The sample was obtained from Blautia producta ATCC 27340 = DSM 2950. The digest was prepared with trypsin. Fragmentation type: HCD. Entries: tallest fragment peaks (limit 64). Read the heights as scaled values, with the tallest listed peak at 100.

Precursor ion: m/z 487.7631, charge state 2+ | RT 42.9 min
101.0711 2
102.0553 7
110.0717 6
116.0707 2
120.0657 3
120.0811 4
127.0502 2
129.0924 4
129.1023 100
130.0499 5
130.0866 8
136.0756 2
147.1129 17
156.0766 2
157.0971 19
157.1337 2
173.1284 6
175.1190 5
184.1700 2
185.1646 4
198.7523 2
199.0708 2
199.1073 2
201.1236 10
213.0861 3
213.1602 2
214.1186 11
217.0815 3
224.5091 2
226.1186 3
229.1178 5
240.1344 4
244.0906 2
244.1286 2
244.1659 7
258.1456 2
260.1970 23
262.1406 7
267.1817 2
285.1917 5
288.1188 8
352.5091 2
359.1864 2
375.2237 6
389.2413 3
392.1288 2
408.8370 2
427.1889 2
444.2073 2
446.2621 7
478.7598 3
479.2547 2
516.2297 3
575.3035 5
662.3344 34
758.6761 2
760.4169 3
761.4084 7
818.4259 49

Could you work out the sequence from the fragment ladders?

From precursor m/z 487.7631 and charge 2+, the neutral mass comes to 973.512 Da.

y series, C-terminal residue first, counted from water plus a proton (19.018):
y1 147.1129: +128.0951 = K
y2 262.1406: +115.0277 = D
y3 375.2237: +113.0831 = L/I
y4 446.2621: +71.0384 = A
y5 575.3035: +129.0414 = E
y6 662.3344: +87.0309 = S
y7 761.4084: +99.0740 = V
y8 818.4259: +57.0175 = G
From the last y ion up to MH+: 156.09 = a gap that may be R, or G + V (this step gives no order)

The b ions, taken from the N-terminus, build up from a proton (1.007):
b? 157.0971: +156.0898 = a gap that may be R, or G + V (this step gives no order)
b? 214.1186: +57.0215 = G

So far the sequence reads {156.0898}GVSEALDK, with masses in place of the unread parts. Any L could be I.

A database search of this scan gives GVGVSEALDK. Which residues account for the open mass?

GV weighs 156.090, for the gap of 156.0898.
The peptide's calculated mass is 973.508 Da.

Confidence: 0.99
Fragment annotation: {"129.1023": "a2", "818.4259": "y8", "662.3344": "y6", "157.0971": "b2", "147.1129": "y1", "214.1186": "b3", "201.1236": "internal-LD-28", "130.0866": "y1-17", "288.1188": "internal-SEA", "446.2621": "y4", "761.4084": "y7", "262.1406": "y2", "102.0553": "immonium E", "375.2237": "y3", "229.1178": "internal-LD", "575.3035": "y5", "478.7598": "precursor-18^2", "217.0815": "internal-SE", "244.1286": "y2-18", "199.0708": "internal-SE-18"}